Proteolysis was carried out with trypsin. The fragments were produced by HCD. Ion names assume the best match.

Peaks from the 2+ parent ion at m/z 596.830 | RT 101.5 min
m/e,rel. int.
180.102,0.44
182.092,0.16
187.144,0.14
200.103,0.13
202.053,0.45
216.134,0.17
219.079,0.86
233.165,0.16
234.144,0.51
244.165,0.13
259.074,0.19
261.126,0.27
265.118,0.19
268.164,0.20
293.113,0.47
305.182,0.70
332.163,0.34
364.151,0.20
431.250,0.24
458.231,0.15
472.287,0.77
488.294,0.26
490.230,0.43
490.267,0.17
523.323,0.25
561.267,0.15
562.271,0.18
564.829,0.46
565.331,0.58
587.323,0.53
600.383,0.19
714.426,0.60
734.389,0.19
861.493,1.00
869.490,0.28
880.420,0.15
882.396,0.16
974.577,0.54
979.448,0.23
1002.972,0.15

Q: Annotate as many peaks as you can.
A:
y4: 472.287
y5: 600.383
y6: 714.426
y7: 861.493
y7++: 431.250
y8: 974.577
b2: 219.079
b3: 332.163
b3-CH4SO: 268.164
precursor-CH4SO++: 564.829
precursor-CH4SO++ iso1: 565.331

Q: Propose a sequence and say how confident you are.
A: AM[+15.9949]IFNKPSLR
Match probability: 0.99